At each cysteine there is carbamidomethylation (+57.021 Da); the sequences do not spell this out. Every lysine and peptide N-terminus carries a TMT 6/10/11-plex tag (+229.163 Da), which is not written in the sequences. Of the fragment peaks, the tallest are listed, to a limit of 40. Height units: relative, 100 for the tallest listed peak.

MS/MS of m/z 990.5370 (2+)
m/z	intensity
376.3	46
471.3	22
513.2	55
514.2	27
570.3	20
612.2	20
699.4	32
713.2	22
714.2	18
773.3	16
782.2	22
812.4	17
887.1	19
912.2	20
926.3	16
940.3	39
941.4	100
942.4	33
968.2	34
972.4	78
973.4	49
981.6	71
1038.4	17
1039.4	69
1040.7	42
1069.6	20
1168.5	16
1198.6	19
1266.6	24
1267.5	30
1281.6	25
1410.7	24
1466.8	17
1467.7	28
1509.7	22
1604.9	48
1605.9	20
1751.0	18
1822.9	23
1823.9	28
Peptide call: LQVELEQEYQDK
Confidence: 99%
Formula: C82[13C]8H144N18[15N]2O29; Precursor error: -1.1 ppm; Bond coverage: 8 of 11; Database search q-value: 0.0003; Stretches of unproven order: L1-Q2, Y9-D11
Identified fragments:
376.3 → y1
782.2 → y4
1039.4 → y6
1168.5 → y7
1281.6 → y8
1410.7 → y9
1509.7 → y10
471.3 → b2
570.3 → b3
699.4 → b4
812.4 → b5
941.4 → b6
1069.6 → b7
1198.6 → b8
1604.9 → b11
981.6 → precursor-H2O²⁺
942.4 → b6 13C
1605.9 → b11 13C

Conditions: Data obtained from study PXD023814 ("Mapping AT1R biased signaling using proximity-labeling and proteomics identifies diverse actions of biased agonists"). Taxonomy: Homo sapiens. Sample conditions: material: cells (streptavidin-enriched proximity-labeled proteins); genotype: doxycycline-inducible AT1R-APEX overexpression; extract: biotin-streptavidin enrichment; method: TMT multiplexed labeling, Orbitrap. Protease used: trypsin. Precursors were fragmented using CID. Fragment tolerance: 0.5 m/z.